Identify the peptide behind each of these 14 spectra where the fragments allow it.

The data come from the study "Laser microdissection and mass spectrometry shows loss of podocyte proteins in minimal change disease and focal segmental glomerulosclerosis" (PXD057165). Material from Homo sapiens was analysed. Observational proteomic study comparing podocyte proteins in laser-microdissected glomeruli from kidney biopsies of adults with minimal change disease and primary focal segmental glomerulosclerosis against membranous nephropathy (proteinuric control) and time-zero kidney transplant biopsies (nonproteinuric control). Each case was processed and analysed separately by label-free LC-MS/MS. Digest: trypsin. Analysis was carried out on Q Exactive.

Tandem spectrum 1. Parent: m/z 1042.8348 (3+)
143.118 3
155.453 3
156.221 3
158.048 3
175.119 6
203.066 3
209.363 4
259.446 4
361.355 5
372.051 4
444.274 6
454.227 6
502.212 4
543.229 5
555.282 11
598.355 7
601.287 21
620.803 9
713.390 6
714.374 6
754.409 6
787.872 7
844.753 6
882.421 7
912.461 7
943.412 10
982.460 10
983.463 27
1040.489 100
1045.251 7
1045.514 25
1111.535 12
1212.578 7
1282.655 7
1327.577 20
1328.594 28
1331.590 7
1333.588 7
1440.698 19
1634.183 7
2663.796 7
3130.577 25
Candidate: K[+14.0157]QVEVDAQQC[+57.0215]MLEILDTAGTEQFTAMR, low, 40%; other, low, 60%
Identified fragments: 1040.489 -> y9+ | 983.463 -> y8+ | 1327.577 -> y12+ | 1440.698 -> y13+ | 1111.535 -> y10+ | 1331.590 -> b11+ | 912.461 -> b8+ | 882.421 -> y7+ | 598.355 -> b5+ | 1212.578 -> y11+ | 713.390 -> b6+ | 175.119 -> y1+

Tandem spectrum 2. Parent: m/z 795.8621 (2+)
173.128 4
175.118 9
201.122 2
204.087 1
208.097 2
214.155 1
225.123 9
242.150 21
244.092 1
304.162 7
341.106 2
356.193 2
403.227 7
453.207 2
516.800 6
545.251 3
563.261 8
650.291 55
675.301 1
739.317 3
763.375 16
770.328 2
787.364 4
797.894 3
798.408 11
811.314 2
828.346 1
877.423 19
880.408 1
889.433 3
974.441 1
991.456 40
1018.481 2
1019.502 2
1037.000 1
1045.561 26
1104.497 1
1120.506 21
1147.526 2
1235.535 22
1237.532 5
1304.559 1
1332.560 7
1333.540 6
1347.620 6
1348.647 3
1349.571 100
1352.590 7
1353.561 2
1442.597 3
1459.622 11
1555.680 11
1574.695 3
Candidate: LQNN[+0.9840]ENNISC[+57.0215]VER, high, 99%
Identified fragments: 1349.571 -> y11+ | 650.291 -> y5+ | 991.456 -> y8+ | 1235.535 -> y10+ | 242.150 -> b2+ | 1120.506 -> y9+ | 877.423 -> y7+ | 763.375 -> y6+ | 1459.622 -> y12-H2O+ | 175.118 -> y1+ | 225.123 -> b2-NH3+ | 563.261 -> y4+ | 1332.560 -> y11-NH3+ | 403.227 -> y3+ | 304.162 -> y2+ | 173.128 -> internal-IS-CO | 545.251 -> y4-H2O+ | 739.317 -> y12++ | 201.122 -> internal-IS | 811.314 -> b7-NH3+ | 453.207 -> b4-H2O+ | 356.193 -> b3+ | 974.441 -> y8-NH3+ | 214.155 -> a2+ | 675.301 -> y11++ | 244.092 -> internal-EN | 828.346 -> b7+

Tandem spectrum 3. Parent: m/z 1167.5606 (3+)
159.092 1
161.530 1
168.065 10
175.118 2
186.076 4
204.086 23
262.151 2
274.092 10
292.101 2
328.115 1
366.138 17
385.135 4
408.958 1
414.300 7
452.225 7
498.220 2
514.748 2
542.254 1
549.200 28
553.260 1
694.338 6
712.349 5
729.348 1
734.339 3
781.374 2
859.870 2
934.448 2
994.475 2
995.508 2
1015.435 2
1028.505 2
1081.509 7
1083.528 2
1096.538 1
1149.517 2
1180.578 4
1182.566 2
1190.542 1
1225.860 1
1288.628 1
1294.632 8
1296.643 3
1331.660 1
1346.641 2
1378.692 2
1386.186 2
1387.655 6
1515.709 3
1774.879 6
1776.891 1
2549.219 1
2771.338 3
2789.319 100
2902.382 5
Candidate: LGPDDTLPGPELSAEPDGPLNVNVFTSAEELER, carrying a sodium ion in place of a proton (+21.982 Da) at an undetermined site, low, 40%; other, low, 60%
Identified fragments: 2789.319 -> y26+ | 1294.632 -> y11+ | 1081.509 -> y9+ | 694.338 -> b7-H2O+ | 1774.879 -> y16+ | 712.349 -> b7+ | 2902.382 -> y27+ | 385.135 -> internal-GPDD | 1180.578 -> y10+ | 2771.338 -> y26-H2O+ | 934.448 -> y8+ | 175.118 -> y1+ | 1346.641 -> y25++ | 498.220 -> b5+ | 1386.186 -> y26-H2O++ | 2549.219 -> b25-H2O+ | 729.348 -> y6-NH3+ | 328.115 -> internal-PDD

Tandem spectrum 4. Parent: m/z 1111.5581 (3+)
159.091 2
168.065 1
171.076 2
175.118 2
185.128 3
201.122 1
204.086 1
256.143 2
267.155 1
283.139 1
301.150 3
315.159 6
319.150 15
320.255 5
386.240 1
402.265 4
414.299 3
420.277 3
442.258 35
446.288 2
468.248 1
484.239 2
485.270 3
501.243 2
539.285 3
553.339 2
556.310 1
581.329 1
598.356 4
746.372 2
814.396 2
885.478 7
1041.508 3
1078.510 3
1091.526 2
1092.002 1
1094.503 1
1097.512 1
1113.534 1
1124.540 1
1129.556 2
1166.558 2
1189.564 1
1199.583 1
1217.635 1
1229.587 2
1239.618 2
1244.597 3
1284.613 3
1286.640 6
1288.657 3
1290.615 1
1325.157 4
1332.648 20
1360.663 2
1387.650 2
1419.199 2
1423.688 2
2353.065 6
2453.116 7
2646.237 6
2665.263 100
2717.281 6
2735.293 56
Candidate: LALSNVAPLTGN[+0.9840]VYSGFGFHSAQDSALLYYR, medium, 65%; other, very low, 35%
Identified fragments: 2735.293 -> y25+ | 1332.648 -> y24++ | 885.478 -> y7+ | 2646.237 -> y24-H2O+ | 2717.281 -> y25-H2O+ | 2353.065 -> y21+ | 1286.640 -> y11+ | 598.356 -> b6+ | 301.150 -> internal-SNV | 185.128 -> b2+ | 1041.508 -> y18++ | 484.239 -> internal-PLTGN[+0.9840] | 501.243 -> y3+ | 814.396 -> y14++ | 175.118 -> y1+ | 1423.688 -> y12+ | 1199.583 -> y10+ | 581.329 -> b6-NH3+ | 283.139 -> internal-SNV-H2O

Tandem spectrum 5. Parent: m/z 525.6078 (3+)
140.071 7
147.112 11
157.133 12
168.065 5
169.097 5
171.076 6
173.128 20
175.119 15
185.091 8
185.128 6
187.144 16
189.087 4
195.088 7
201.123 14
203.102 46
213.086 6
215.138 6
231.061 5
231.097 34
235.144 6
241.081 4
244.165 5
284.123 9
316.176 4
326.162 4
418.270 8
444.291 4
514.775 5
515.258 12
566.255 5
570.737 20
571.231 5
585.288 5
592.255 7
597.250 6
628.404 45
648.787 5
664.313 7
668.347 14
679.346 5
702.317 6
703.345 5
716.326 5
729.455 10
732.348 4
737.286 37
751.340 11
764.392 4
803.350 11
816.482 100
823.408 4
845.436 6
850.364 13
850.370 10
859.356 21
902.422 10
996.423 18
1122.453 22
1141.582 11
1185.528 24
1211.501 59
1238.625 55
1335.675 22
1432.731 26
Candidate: AAPPPPGYHQN[+0.9840]GVIR, low, 50%; other, low, 50%
Identified fragments: 1238.625 -> y11+ | 1432.731 -> y13+ | 1335.675 -> y12+ | 175.119 -> y1+ | 668.347 -> y12++ | 1141.582 -> y10+ | 444.291 -> y4+

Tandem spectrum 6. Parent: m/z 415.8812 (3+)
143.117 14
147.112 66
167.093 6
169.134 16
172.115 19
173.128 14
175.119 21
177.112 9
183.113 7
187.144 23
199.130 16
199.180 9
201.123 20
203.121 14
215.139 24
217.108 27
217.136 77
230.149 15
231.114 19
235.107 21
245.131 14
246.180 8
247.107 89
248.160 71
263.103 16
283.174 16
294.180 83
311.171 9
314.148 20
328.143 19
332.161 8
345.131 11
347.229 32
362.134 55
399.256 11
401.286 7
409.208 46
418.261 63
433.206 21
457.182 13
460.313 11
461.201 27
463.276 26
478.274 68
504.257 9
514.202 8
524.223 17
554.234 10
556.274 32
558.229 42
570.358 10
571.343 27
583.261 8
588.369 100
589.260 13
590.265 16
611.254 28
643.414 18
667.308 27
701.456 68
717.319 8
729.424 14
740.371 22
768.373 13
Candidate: DFH[+57.0215]TPIMVTK, low, 60%; [+57.0215]-DFHTPIMVTK, very low, 15%; other, very low, 25%
Same sequence; the site is what is uncertain.
Identified fragments, taking the likeliest candidate: 248.160 -> y2+ | 147.112 -> y1+ | 558.229 -> b4+ | 347.229 -> y3+ | 740.371 -> a6+ | 235.107 -> a2+ | 328.143 -> b5++ | 263.103 -> b2+ | 230.149 -> y2-H2O+ | 768.373 -> b6+ | 457.182 -> b3+ | 332.161 -> internal-MVT

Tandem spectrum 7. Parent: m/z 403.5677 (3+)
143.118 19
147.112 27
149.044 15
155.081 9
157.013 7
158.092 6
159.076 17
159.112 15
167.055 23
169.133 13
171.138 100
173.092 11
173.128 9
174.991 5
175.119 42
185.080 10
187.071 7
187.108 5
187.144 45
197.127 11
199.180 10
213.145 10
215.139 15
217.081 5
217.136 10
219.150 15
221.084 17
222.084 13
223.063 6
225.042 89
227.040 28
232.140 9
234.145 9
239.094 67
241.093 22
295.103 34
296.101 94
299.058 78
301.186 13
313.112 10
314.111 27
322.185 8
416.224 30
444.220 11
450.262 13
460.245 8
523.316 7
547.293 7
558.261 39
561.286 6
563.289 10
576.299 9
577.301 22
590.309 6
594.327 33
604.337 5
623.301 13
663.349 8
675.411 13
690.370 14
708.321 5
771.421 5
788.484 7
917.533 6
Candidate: YKELGEK[+14.0157]LSK, very low, 30%; YKELGE[+14.0157]KLSK, very low, 5%; other, medium, 65%
Same sequence; the site is what is uncertain.
Identified fragments, taking the likeliest candidate: 147.112 -> y1+ | 301.186 -> y5-NH3++ | 450.262 -> y8-H2O++ | 675.411 -> y6+ | 234.145 -> y2+ | 788.484 -> y7+ | 523.316 -> y9++ | 917.533 -> y8+

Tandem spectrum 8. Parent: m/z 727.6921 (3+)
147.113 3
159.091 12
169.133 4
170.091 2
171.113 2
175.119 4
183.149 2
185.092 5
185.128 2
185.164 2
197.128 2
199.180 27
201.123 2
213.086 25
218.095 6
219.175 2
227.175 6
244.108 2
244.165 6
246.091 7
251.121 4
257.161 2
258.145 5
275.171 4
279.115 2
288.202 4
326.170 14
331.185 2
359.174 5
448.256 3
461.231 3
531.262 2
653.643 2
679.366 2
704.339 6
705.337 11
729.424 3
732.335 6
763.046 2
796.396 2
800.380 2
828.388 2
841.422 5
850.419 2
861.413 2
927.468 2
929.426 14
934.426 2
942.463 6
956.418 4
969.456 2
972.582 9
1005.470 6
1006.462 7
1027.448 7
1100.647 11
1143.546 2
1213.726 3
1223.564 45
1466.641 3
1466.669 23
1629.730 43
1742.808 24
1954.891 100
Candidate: LLPDIYGWPVATENWEQK with a sodium ion in place of a proton (+21.982 Da) (unlocalised), fairly high, 90%
Identified fragments: 1954.891 -> y16+ | 1223.564 -> y10+ | 1629.730 -> y13+ | 199.180 -> a2+ | 213.086 -> internal-PD | 1742.808 -> y14+ | 1466.669 -> y12+ | 326.170 -> internal-LPD | 929.426 -> y15++ | 159.091 -> immonium W | 1027.448 -> y8+ | 227.175 -> b2+ | 732.335 -> internal-PDIYGW | 704.339 -> y5+ | 185.092 -> internal-PD-CO | 258.145 -> y2-NH3+ | 956.418 -> y7+ | 169.133 -> internal-PV-CO | 275.171 -> y2+ | 147.113 -> y1+ | 197.128 -> internal-PV | 257.161 -> y2-H2O+ | 244.108 -> internal-GW | 171.113 -> internal-VA

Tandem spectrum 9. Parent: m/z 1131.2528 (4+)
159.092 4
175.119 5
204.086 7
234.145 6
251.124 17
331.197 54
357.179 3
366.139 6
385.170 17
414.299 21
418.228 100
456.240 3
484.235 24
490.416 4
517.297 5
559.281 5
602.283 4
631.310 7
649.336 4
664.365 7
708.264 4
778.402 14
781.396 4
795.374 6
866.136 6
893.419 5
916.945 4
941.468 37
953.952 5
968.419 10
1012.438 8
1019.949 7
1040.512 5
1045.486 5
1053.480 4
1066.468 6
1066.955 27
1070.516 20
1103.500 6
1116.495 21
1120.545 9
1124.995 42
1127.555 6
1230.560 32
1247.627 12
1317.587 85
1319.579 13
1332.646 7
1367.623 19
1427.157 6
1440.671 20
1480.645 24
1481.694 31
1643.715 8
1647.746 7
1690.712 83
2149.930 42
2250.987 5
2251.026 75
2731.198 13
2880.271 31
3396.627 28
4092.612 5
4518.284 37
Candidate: IHH[+57.0215]GFLYDEEDYNPFSQVPTGEVFYYSC[+57.0215]EYNFVSPSK, very low, 15%; IH[+57.0215]HGFLYDEEDYNPFSQVPTGEVFYYSC[+57.0215]EYNFVSPSK, very low, 15%; [+57.0215]-IHHGFLYDEEDYNPFSQVPTGEVFYYSC[+57.0215]EYNFVSPSK, very low, 10%; other, low, 60%
Same sequence; the site is what is uncertain.
Identified fragments, taking the likeliest candidate: 418.228 -> y4+ | 1317.587 -> y11+ | 1690.712 -> b13+ | 331.197 -> y3+ | 1124.995 -> b18++ | 2149.930 -> b17+ | 941.468 -> y8+ | 1230.560 -> y10+ | 1066.955 -> b17-NH3++ | 1480.645 -> y12+ | 484.235 -> b4-H2O+ | 1116.495 -> b18-NH3++ | 1070.516 -> y9+ | 385.170 -> internal-PTGE | 778.402 -> y7+ | 1643.715 -> y13+ | 664.365 -> y6+ | 631.310 -> b5-H2O+ | 1066.468 -> b17-H2O++ | 234.145 -> y2+ | 1040.512 -> b8+ | 517.297 -> y5+ | 1053.480 -> y9-NH3+

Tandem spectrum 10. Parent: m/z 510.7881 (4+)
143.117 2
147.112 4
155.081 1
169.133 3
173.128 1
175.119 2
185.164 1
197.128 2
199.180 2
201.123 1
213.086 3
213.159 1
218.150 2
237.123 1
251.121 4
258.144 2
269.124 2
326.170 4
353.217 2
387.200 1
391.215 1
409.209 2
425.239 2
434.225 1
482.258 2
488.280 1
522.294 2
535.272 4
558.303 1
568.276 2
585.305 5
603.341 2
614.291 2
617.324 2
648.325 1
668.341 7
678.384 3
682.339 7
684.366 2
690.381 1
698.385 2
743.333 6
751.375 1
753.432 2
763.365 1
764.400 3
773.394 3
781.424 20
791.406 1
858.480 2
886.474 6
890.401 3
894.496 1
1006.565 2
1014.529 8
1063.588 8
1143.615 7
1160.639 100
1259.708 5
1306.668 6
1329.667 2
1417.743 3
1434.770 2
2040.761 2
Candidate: MKPVPDLVPGNFK[+14.0157]SQLQK, low, 40%; other, low, 60%
Identified fragments: 1160.639 -> y10+ | 781.424 -> b7+ | 1063.588 -> y9+ | 668.341 -> b6+ | 1143.615 -> y10-NH3+ | 1259.708 -> y11+ | 326.170 -> internal-PDL | 147.112 -> y1+ | 764.400 -> b7-NH3+ | 169.133 -> internal-PV-CO | 678.384 -> y12-NH3++ | 213.086 -> internal-PD | 409.209 -> internal-PVPD | 1006.565 -> y8+ | 258.144 -> y2-NH3+ | 197.128 -> internal-PV | 753.432 -> a7+ | 425.239 -> internal-VPDL | 603.341 -> y5+ | 522.294 -> internal-PVPDL | 269.124 -> internal-PGN | 558.303 -> internal-PGNFK[+14.0157] | 213.159 -> internal-LV | 185.164 -> internal-LV-CO | 391.215 -> b7++ | 155.081 -> internal-PG

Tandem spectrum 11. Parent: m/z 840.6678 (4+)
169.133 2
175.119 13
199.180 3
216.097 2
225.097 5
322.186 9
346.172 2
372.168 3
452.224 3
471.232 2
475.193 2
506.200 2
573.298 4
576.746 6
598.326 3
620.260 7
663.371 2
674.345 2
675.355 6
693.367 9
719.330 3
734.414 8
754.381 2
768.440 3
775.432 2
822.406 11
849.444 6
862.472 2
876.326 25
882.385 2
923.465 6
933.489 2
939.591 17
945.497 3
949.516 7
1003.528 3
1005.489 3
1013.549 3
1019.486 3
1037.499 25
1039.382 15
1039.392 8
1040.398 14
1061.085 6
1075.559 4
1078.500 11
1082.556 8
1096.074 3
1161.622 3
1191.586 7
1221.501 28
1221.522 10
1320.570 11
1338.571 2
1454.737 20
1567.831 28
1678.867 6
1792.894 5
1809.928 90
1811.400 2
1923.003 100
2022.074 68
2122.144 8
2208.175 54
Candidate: RM[+15.9949]PC[+57.0215]AEDYLSVVLNQLC[+57.0215]VLHEK[+14.0157]TPVSDR, medium, 65%; RM[+15.9949]PC[+57.0215]AEDYLSVVLNQLC[+57.0215]VLHE[+14.0157]KTPVSDR, very low, 15%; RMP[+15.9949]C[+57.0215]AEDYLSVVLNQLC[+57.0215]VLHE[+14.0157]KTPVSDR, very low, 5%
Same sequence; the site is what is uncertain.
Identified fragments, taking the likeliest candidate: 1923.003 -> y16+ | 1809.928 -> y15+ | 2022.074 -> y17+ | 2208.175 -> y19+ | 1567.831 -> y13+ | 1221.501 -> b10-H2O+ | 876.326 -> b7+ | 1454.737 -> y12+ | 175.119 -> y1+ | 1320.570 -> b11-H2O+ | 1039.392 -> b8+ | 1082.556 -> y9+ | 620.260 -> b10++ | 576.746 -> b9++ | 1678.867 -> y14-NH3+ | 1061.085 -> y18++ | 1792.894 -> y15-NH3+ | 573.298 -> y5+ | 598.326 -> y10++ | 719.330 -> b12++ | 1096.074 -> y19-NH3++ | 945.497 -> y8+ | 1338.571 -> b11+ | 674.345 -> y6+

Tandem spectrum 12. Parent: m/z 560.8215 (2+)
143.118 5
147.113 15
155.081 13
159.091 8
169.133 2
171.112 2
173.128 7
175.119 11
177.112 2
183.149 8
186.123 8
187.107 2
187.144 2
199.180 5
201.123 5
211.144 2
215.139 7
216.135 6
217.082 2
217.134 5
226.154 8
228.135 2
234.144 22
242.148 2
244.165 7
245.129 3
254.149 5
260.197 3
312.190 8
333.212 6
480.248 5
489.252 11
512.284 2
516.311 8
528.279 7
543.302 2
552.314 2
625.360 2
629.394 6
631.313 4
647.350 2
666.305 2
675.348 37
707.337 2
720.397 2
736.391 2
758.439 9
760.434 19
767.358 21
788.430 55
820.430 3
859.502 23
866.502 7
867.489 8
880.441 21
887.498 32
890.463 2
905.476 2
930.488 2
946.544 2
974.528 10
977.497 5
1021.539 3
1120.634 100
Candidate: REELFIVSK, medium, 70%; other, very low, 30%
Identified fragments: 1120.634 -> prec+ | 788.430 -> b6+ | 675.348 -> b5+ | 887.498 -> b7+ | 859.502 -> a7+ | 234.144 -> y2+ | 760.434 -> a6+ | 147.113 -> y1+ | 974.528 -> b8+ | 215.139 -> y4-NH3++ | 528.279 -> b4+ | 216.135 -> y2-H2O+ | 333.212 -> y3+ | 647.350 -> a5+

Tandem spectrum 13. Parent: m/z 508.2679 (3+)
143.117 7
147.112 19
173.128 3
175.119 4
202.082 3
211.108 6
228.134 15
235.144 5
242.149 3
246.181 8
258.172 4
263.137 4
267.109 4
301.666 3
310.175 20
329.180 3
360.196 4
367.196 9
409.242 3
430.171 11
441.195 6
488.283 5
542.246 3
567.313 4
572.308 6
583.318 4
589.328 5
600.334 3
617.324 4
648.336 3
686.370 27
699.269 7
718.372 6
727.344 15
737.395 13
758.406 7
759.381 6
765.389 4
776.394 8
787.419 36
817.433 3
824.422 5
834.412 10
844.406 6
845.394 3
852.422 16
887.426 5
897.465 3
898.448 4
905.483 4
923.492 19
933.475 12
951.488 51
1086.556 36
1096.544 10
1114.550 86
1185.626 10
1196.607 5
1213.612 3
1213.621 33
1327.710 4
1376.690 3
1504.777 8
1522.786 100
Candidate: SRK[+14.0157]ESYSVYVYK, medium, 65%; SRKE[+14.0157]SYSVYVYK, very low, 15%; SR[+14.0157]KESYSVYVYK, very low, 5%
Same sequence; the site is what is uncertain.
Identified fragments, taking the likeliest candidate: 1522.786 -> prec+ | 1114.550 -> b9+ | 951.488 -> b8+ | 1086.556 -> a9+ | 1213.621 -> b10+ | 310.175 -> y2+ | 147.112 -> y1+ | 923.492 -> a8+ | 852.422 -> b7+ | 737.395 -> a6+ | 933.475 -> b8-H2O+ | 834.412 -> b7-H2O+ | 1185.626 -> a10+ | 1096.544 -> b9-H2O+ | 758.406 -> y6+ | 718.372 -> y11++ | 572.308 -> y4+ | 1196.607 -> b10-NH3+ | 824.422 -> a7+ | 765.389 -> b6+ | 1376.690 -> b11+ | 409.242 -> y3+ | 301.666 -> b5++

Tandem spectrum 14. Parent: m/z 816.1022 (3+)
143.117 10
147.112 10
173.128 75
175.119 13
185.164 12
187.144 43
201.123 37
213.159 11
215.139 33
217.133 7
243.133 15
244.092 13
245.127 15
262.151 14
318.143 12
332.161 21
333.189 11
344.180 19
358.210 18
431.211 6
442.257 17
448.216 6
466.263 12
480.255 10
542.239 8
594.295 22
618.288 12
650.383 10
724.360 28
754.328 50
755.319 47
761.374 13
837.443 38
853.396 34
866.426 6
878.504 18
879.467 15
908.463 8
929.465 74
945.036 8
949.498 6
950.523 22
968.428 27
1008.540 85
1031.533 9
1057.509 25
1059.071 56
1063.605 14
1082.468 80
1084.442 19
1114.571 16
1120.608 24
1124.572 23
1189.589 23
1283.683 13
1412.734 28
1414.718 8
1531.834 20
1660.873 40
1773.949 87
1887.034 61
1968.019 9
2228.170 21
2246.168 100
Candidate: SLETEILESLK[+14.0157]SAGQENLETLK, very low, 35%; other, medium, 65%
Identified fragments: 2246.168 -> y20+ | 1773.949 -> y16+ | 1008.540 -> y18++ | 173.128 -> a2+ | 1887.034 -> y17+ | 1059.071 -> y19++ | 1660.873 -> y15+ | 201.123 -> b2+ | 1189.589 -> y11+ | 2228.170 -> y20-H2O+ | 1531.834 -> y14+ | 344.180 -> internal-LET | 358.210 -> internal-K[+14.0157]SAG | 1114.571 -> y20-H2O++ | 147.112 -> y1+ | 1031.533 -> y9+ | 542.239 -> b5-H2O+ | 431.211 -> b4+